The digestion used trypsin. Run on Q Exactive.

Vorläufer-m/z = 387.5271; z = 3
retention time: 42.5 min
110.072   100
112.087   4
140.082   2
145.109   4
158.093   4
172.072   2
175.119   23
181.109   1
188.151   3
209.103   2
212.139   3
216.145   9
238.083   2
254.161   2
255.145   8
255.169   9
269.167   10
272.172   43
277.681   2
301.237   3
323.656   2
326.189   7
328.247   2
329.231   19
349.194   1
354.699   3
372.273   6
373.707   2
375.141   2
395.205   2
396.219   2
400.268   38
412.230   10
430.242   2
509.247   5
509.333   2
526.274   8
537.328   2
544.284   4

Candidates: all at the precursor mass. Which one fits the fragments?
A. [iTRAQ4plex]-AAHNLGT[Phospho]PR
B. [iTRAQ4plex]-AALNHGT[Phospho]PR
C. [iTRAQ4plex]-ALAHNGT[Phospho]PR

(C)

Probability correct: 99%
Assignments:
110.072 imm. H
272.172 y2
400.268 b3
175.119 y1
329.231 b2
412.230 y4-H3PO4
269.167 b4++
216.145 b1
526.274 y5-H3PO4
255.145 y2-NH3
326.189 b5++
372.273 a3
112.087 imm. R-NH3
145.109 whole tag
158.093 y1-NH3
354.699 b6++
188.151 a1
301.237 a2
537.328 b4
396.219 b7-H3PO4++
509.333 a4
254.161 y2-H2O
209.103 internal-AH
172.072 internal-NG
181.109 internal-AH-CO